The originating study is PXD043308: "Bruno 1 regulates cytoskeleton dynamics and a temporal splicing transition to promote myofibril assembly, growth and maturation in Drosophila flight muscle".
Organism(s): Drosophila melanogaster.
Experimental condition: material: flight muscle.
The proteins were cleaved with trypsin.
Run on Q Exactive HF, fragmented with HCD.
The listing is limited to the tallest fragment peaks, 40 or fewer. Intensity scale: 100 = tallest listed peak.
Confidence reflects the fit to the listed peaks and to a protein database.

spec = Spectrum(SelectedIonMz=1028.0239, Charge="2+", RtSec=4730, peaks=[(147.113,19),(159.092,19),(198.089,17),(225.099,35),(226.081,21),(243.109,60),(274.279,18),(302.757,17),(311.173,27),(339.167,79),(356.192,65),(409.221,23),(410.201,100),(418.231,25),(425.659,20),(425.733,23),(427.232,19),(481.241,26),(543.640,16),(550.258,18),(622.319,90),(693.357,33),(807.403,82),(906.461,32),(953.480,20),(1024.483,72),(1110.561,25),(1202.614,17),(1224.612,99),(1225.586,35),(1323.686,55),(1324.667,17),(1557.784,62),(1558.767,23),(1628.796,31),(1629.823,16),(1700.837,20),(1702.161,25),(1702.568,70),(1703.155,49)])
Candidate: QNLAASFVNGFVNAGFGVDK (0.99)
Monoisotopic mass: 2054.0221 Da | Precursor error: +5.4 ppm | Share of listed intensity explained: 65% | Backbone bonds with an ion: 13 of 19 | Source protein: 26S proteasome non-ATPase regulatory subunit 2 (Rpn1, Q9VW54) | Residues: 366-385 | Order not fixed by the main ion series: Q1-N2, S6-F7, G10-F11, G15-F16, G17-D19
Fragment assignments:
147.113  y(1)
418.231  y(4)
622.319  y(6)
693.357  y(7)
807.403  y(8)
906.461  y(9)
1110.561  y(11)
1224.612  y(12)
1323.686  y(13)
1557.784  y(15)
1628.796  y(16)
243.109  b(2)
356.192  b(3)
427.232  b(4)
225.099  b(2)-18
226.081  b(2)-17
339.167  b(3)-17
409.221  b(4)-18
410.201  b(4)-17
481.241  b(5)-17